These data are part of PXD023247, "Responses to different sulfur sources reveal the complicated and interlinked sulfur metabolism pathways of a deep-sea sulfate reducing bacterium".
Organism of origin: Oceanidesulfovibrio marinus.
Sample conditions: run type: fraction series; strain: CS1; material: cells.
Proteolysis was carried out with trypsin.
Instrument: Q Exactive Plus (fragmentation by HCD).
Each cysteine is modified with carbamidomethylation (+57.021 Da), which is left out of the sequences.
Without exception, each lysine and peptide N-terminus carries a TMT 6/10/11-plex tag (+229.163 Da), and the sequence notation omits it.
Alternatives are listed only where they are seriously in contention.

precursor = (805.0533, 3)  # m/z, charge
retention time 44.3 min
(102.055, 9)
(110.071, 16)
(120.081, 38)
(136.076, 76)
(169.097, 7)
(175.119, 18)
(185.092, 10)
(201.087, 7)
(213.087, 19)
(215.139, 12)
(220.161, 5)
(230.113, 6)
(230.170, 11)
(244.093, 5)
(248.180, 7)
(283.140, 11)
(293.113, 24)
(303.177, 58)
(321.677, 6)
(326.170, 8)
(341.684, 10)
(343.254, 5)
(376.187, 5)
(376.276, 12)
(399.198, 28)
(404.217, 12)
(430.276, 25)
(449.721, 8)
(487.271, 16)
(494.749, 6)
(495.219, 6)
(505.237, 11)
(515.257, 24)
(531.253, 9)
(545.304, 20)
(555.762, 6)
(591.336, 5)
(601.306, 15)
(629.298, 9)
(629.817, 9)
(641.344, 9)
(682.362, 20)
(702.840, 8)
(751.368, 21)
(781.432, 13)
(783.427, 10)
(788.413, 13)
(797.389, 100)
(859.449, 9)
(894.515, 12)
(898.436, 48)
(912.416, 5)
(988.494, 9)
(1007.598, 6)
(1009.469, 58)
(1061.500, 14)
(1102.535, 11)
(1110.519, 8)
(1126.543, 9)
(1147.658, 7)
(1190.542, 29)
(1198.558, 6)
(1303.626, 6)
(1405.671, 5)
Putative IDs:
  LM(+15.99)TCFYELTPDPANPDQR (0.99)
Modifications: oxidation on M2 | Precursor error: +3.6 ppm | Matched intensity: 67% | Bonds covered: 14 of 17 | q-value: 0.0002
Fragment annotation: y1+ 175.119, y2+ 303.177, y4+ 515.257, y5+ 629.298, y7+ 797.389, y7++ 399.198, y8+ 912.416, y9+ 1009.469, y9++ 505.237, y10+ 1110.519, y10++ 555.762, b1+ 343.254, b3+ 591.336, b4+ 751.368, b5+ 898.436, b6+ 1061.500, b7+ 1190.542, b8+ 1303.626, b7-CH4SO+ 1126.543, internal-PA 169.097, internal-PD-CO 185.092, internal-PD 213.087, internal-LT 215.139, internal-DQ 244.093, internal-PAN 283.140, internal-YE 293.113, internal-PDPAN 495.219, immonium E 102.055, immonium F 120.081, immonium Y 136.076, whole tag 230.170